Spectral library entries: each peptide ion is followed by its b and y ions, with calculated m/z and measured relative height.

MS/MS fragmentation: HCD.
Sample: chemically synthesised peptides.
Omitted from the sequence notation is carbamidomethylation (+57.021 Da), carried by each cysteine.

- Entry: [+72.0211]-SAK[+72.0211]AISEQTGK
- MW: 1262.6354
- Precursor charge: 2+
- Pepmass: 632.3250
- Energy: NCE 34
MZ           Intensity    assignment
--------------------------------------
147.113      48           y1+
204.134      10           y2+
231.098      8            b2+
305.182      30           y3+
416.208      8            b7++
433.241      23           y4+
562.283      23           y5+
649.315      100          y6+
END

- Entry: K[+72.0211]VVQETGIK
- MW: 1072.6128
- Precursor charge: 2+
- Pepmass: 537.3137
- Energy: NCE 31
MZ           Intensity    assignment
--------------------------------------
147.113      64           y1+
260.197      24           y2+
300.192      26           b2+
317.218      9            y3+
328.684      13           b5++
387.721      2            y7++
399.260      11           b3+
418.266      15           y4+
527.319      1            b4+
547.309      9            y5+
656.361      14           b5+
675.367      26           y6+
774.436      100          y7+
873.504      19           y8+
END

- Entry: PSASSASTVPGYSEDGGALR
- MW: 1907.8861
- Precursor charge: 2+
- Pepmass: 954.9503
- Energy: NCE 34
MZ           Intensity    assignment
--------------------------------------
175.119      5            y1+
185.092      5            b2+
256.129      5            b3+
288.203      1            y2+
343.161      8            b4+
416.262      1            y4+
430.193      2            b5+
473.283      23           y5+
501.230      3            b6+
588.262      1            b7+
588.310      4            y6+
689.310      2            b8+
717.353      1            y7+
788.378      1            b9+
804.385      3            y8+
967.448      2            y9+
1024.469     5            y10+
1105.516     2            b12+
1121.522     100          y11+
1220.591     11           y12+
1321.638     10           y13+
1408.670     15           y14+
1479.707     5            y15+
1566.740     5            y16+
1653.771     4            y17+
1724.809     2            y18+
1811.841     1            y19+
END

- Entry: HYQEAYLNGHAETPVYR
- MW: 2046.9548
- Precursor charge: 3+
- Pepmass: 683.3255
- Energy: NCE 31
MZ           Intensity    assignment
--------------------------------------
175.119      29           y1+
267.655      1            y4++
279.619      1            b4++
301.130      100          b2+
315.138      1            b5++
338.182      5            y2+
396.669      1            b6++
418.219      1            y7++
429.188      7            b3+
437.251      2            y3+
453.211      2            b7++
486.749      33           y8++
510.233      5            b8++
515.259      10           y9++
534.303      33           y4+
538.743      1            b9++
558.231      9            b4+
572.281      10           y10++
607.273      12           b10++
628.823      8            y11++
629.268      21           b5+
635.351      34           y5+
642.791      9            b11++
707.313      2            b12++
710.354      15           y12++
745.873      10           y13++
757.837      3            b13++
764.394      42           y6+
792.331      27           b6+
806.363      1            b14++
810.394      12           y14++
835.431      72           y7+
874.424      9            y15++
905.415      15           b7+
955.955      19           y16++
972.490      16           y8+
1019.458     4            b8+
1029.511     18           y9+
1076.480     17           b9+
1143.554     16           y10+
1256.638     11           y11+
1419.702     5            y12+
1490.739     2            y13+
1619.781     2            y14+
END

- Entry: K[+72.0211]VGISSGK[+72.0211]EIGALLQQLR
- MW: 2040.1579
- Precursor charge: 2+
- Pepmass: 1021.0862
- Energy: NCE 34
MZ           Intensity    assignment
--------------------------------------
175.119      32           y1+
288.203      12           y2+
300.192      48           b2+
357.213      81           b3+
416.262      20           y3+
470.297      16           b4+
544.320      23           y4+
557.329      6            b5+
657.404      28           y5+
701.383      3            b7+
770.488      22           y6+
841.525      14           y7+
898.547      100          y8+
901.499      3            b8+
1011.631     55           y9+
1030.542     4            b9+
1140.674     49           y10+
1143.626     12           b10+
1340.790     14           y11+
1397.811     44           y12+
1484.843     48           y13+
1571.875     96           y14+
1684.959     7            y15+
1741.981     38           y16+
1841.049     3            y17+
END

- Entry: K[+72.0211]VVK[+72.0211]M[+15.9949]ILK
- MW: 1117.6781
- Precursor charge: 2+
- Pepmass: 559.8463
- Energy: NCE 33
MZ           Intensity    assignment
--------------------------------------
147.113      43           y1+
260.197      14           y2+
300.192      54           b2+
373.281      8            y3+
373.709      7            b5++
399.260      14           b3+
520.316      11           y4+
599.376      7            b4+
720.432      33           y5+
746.412      8            b5+
819.501      100          y6+
859.496      35           b6+
918.569      25           y7+
END

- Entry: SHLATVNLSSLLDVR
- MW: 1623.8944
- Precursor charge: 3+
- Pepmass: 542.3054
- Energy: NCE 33
MZ           Intensity    assignment
--------------------------------------
175.119      29           y1+
225.098      23           b2+
274.187      100          y2+
338.182      25           b3+
389.214      19           y3+
409.219      13           b4+
502.298      38           y4+
510.267      29           b5+
609.336      22           b6+
615.382      22           y5+
702.414      63           y6+
723.378      60           b7+
789.446      55           y7+
836.462      25           b8+
902.531      13           y8+
END

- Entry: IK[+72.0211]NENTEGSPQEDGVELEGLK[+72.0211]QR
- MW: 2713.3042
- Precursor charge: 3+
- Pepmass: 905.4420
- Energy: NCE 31
MZ           Intensity    assignment
--------------------------------------
175.119      100          y1+
303.178      18           y2+
314.207      7            b2+
428.250      11           b3+
451.217      7            b7++
503.294      29           y3+
557.293      2            b4+
616.378      9            y4+
671.336      11           b5+
673.399      50           y5+
772.384      8            b6+
786.345      11           b14++
786.897      5            y13++
802.442      15           y6+
835.423      6            y14++
915.526      8            y7+
958.448      1            b8+
1044.568     24           y8+
1143.637     3            y9+
1200.658     6            y10+
1315.685     3            y11+
1444.728     1            y12+
1572.786     1            y13+
1669.839     4            y14+
END

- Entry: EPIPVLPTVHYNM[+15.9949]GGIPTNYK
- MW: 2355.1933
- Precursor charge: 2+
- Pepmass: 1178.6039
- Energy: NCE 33
MZ           Intensity    assignment
--------------------------------------
147.113      8            y1+
227.103      18           b2+
310.176      16           y2+
340.187      13           b3+
424.219      18           y3+
437.239      6            b4+
525.267      7            y4+
536.308      7            b5+
622.320      100          y5+
649.392      10           b6+
705.827      3            y12++
735.404      5            y6+
849.446      10           y8+
854.412      10           y15++
910.954      5            y16++
1009.014     6            y18++
1083.620     3            b10+
1110.525     5            y10+
1273.588     5            y11+
1410.647     9            y12+
1707.816     20           y15+
1734.888     4            b16+
END